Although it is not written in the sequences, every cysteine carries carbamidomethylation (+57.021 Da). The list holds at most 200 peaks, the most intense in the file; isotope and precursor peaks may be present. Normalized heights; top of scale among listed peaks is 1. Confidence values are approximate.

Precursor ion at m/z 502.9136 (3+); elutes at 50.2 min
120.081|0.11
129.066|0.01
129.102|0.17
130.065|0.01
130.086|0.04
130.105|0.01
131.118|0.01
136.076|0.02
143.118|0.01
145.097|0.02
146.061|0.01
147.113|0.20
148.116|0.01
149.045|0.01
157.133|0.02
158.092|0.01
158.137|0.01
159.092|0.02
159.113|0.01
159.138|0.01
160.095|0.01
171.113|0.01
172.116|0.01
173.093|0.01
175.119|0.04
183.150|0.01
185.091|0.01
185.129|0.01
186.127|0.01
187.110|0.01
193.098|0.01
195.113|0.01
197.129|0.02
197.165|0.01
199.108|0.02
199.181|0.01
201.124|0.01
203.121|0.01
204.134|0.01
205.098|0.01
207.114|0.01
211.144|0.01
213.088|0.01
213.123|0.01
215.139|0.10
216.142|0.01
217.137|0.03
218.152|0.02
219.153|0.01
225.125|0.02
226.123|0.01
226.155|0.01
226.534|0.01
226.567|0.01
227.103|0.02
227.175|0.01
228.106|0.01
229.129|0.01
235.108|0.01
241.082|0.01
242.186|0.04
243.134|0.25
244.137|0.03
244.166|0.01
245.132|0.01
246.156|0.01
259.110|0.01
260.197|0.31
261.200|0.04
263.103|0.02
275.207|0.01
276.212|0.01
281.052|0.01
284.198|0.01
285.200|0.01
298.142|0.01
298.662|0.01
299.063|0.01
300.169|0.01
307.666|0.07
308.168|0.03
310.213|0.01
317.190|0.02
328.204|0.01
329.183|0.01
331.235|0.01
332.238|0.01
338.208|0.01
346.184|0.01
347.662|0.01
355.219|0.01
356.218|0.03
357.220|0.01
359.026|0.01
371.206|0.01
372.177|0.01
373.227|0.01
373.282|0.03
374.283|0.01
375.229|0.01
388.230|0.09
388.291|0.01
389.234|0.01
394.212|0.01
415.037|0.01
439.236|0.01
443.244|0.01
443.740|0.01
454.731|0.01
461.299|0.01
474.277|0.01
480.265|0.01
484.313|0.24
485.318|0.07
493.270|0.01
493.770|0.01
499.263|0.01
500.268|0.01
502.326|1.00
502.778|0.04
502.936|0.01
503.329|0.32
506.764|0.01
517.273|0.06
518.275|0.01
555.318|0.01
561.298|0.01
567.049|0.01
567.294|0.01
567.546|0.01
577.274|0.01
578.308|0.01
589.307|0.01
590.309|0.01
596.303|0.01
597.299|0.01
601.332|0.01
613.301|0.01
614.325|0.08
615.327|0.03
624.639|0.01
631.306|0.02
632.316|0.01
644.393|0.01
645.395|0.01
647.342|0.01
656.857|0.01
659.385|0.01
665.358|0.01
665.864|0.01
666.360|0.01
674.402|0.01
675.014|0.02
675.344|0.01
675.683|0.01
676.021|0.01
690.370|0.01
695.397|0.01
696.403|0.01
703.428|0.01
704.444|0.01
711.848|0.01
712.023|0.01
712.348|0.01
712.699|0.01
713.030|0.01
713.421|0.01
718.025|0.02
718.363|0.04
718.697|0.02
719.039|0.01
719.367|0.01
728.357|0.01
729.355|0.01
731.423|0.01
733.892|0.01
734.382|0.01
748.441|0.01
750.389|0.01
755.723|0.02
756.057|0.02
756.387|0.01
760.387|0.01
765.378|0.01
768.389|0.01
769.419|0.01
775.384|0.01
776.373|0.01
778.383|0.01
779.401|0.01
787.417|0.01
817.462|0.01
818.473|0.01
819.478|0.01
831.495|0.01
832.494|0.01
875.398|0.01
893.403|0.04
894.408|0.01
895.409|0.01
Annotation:
m/z 175.12: y(1) +R
m/z 246.16: y(2) +A
m/z 317.19: y(3) +A
m/z 388.23: y(4) +A
m/z 517.27: y(5) +E
m/z 614.33: y(6) +P
m/z 307.67: y(6)++
m/z 729.36: y(7) +D
m/z 373.23: b(3) +KML
m/z 631.31: b(5) +EE
m/z 778.38: b(6) +F
m/z 893.40: b(7) +D
m/z 158.09: y(1)-NH3
m/z 229.13: y(2)-NH3
m/z 300.17: y(3)-NH3
m/z 371.21: y(4)-NH3
m/z 499.26: y(5)-H2O
m/z 597.30: y(6)-NH3
m/z 298.66: y(6)-H2O++
m/z 355.22: b(3)-H2O
m/z 613.30: b(5)-H2O
m/z 875.40: b(7)-H2O
m/z 750.39: a(6)
m/z 298.14: PEA internal
m/z 372.18: LEE internal
m/z 120.08: imm. F
m/z 308.17: y(6)++ isotope
m/z 389.23: y(4) isotope
m/z 500.27: y(5)-H2O isotope
m/z 518.28: y(5) isotope
m/z 615.33: y(6) isotope
m/z 894.41: b(7) isotope
m/z 895.41: b(7) 2nd isotope
Match: KMLEEFDPEAAAR, very high
Modifications: none
Precursor mass error: +0.4 ppm
Explained intensity: 15%
Bond coverage: 9 of 12
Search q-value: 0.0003
Protein match: tRNA dimethylallyltransferase (miaA, H9UBJ9)
Protein positions: 137-149
Measured neutral mass: 1505.719 Da
Residues the ladder does not order: K1-L3

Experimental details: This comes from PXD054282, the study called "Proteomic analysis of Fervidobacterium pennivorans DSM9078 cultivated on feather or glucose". The sample was taken from Fervidobacterium pennivorans DSM 9078. The sample: strain: DSM 9078; genome: CP003260. Proteolytic enzyme: trypsin. Data were collected on Orbitrap Exploris 480.